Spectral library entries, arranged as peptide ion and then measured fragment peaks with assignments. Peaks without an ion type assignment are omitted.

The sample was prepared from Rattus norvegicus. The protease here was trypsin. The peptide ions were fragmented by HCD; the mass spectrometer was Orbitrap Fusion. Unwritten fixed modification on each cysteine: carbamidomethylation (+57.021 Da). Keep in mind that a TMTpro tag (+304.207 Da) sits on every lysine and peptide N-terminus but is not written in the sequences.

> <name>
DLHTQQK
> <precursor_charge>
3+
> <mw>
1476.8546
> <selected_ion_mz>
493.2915
ProductMz	intensity [%]	annotation
212.103	3	internal-TQ-H2O
221.103	4	internal-HT-H2O
223.155	5	internal-LH-CO
230.113	7	internal-TQ
239.114	7	internal-HT
251.150	20	internal-LH
305.214	12	whole tag
335.695	11	b3²⁺
377.214	8	b4-H2O²⁺
386.219	4	b4²⁺
420.241	100	b1
451.319	32	y1
464.270	4	y5-H2O²⁺
505.330	10	a2
533.325	57	b2
561.368	5	y2-H2O
562.351	14	y2-NH3
579.378	15	y2
642.389	10	a3
670.384	8	b3
689.428	3	y3-H2O
690.409	9	y3-NH3
707.436	4	y3
753.421	3	b4-H2O
808.484	6	y4
Assignment confidence: 99%

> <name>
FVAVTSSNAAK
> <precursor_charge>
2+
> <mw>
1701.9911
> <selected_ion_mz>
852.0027
ProductMz	intensity [%]	annotation
120.081	4	immonium F
305.214	48	whole tag
424.288	39	a1
451.320	63	y1
452.283	100	b1
522.357	27	y2
551.351	57	b2
593.395	13	y3
622.388	69	b3
693.460	7	a4
707.436	10	y4
721.457	38	b4
794.469	10	y5
822.505	13	b5
881.503	11	y6
891.526	4	b6-H2O
909.535	6	b6
978.558	4	b7-H2O
982.548	21	y7
1081.615	5	y8
1110.607	7	b8
Assignment confidence: 99%

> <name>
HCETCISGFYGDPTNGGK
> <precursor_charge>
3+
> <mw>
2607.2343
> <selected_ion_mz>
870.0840
ProductMz	intensity [%]	annotation
120.081	25	immonium F
136.076	29	immonium Y
171.113	23	internal-PT-CO
181.097	14	internal-PT-H2O
199.108	17	internal-PT
301.655	20	b2²⁺
305.214	27	whole tag
336.119	14	internal-YGD
366.177	40	b3²⁺
407.695	58	b4-H2O²⁺
414.278	26	a1
416.700	38	b4²⁺
439.256	16	y6²⁺
442.273	73	b1
451.320	47	y1
487.711	26	b5-H2O²⁺
496.716	57	b5²⁺
508.341	46	y2
565.363	100	y3
587.769	27	b7-H2O²⁺
602.304	16	b2
616.280	17	b8-H2O²⁺
625.285	15	b8²⁺
662.379	16	y4-NH3
679.406	52	y4
731.347	40	b3
780.453	23	y5
814.384	17	b4-H2O
832.393	24	b4
877.506	57	y6
992.425	22	b5
Assignment confidence: 99%

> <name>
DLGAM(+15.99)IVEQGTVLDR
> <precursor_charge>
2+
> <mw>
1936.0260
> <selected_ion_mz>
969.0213
ProductMz	intensity [%]	annotation
175.119	79	y1
305.214	16	whole tag
420.241	100	b1
533.325	13	b2
590.346	40	b3
633.387	13	a4
661.385	34	b4
744.420	18	b5-CH4SO
788.426	21	y7
808.418	10	b5
857.504	13	b6-CH4SO
917.466	19	y8
937.019	26	prec-CH4SO²⁺
1016.536	13	y9
1085.616	11	b8-CH4SO
1129.616	12	y10
1212.655	13	y11-CH4SO
1340.711	26	y13-CH4SO
1453.799	56	y14-CH4SO
Assignment confidence: 99%